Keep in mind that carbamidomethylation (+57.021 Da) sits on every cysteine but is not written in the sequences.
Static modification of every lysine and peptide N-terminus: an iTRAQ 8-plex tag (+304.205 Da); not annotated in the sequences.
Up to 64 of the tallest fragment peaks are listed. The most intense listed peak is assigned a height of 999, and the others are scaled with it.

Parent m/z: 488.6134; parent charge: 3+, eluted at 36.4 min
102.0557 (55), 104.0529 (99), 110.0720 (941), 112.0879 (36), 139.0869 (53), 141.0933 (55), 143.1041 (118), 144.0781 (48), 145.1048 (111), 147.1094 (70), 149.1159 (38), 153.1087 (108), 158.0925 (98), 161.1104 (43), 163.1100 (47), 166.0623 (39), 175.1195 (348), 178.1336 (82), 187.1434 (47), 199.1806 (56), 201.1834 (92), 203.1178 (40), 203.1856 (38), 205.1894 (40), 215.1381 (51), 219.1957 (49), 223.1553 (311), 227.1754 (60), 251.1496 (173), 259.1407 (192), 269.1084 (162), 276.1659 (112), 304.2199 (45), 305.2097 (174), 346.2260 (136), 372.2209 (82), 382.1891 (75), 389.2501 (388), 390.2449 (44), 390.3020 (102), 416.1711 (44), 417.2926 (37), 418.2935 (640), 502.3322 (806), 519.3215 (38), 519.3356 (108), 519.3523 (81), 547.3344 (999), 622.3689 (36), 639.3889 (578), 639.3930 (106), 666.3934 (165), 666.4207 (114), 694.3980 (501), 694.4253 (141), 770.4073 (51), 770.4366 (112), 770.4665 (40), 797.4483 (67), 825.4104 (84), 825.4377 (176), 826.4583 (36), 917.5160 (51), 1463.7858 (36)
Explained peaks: Imm-E (102.0557), Imm-M (104.0529), Imm-H (110.0720), Imm-R-NH3 (112.0879), y1-NH3 (158.0925), y1 (175.1195), internal LT-CO (187.1434), internal IL-CO (199.1806), internal LT (215.1381), internal HI-CO (223.1553), internal IL (227.1754), internal HI (251.1496), y2-NH3 (259.1407), internal MH (269.1084), y2 (276.1659), intact tag (305.2097), y3-NH3 (372.2209), internal MHI (382.1891), y3 (389.2501), a1 (390.3020), internal FMH (416.1711), b1 (418.2935), y4 (502.3322), a2 (519.3523), b2 (547.3344), y5-NH3 (622.3689), y5 (639.3930), a3 (666.4207), b3 (694.3980), y6 (770.4366), a4 (797.4483), b4 (825.4377), y7 (917.5160)
Leading candidate: LEFMHILTR
Confidence in the match: 99%
Elemental formula: C60[13C]7H110N17[15N]O16S
Calculated mass: 1462.8273 Da
Bond coverage: 8 of 8
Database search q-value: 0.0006
Source protein: Caspase-3 (CASP3, Q8MJU1)
Taxon: Felis catus
Measured neutral mass: 1462.818 Da

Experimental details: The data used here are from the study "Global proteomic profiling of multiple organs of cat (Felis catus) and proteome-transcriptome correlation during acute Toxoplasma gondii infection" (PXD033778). Sample from Felis catus. Recorded for this sample: time: 7 days post-infection. The protein sample was treated with trypsin for digestion. The data come from TripleTOF 5600.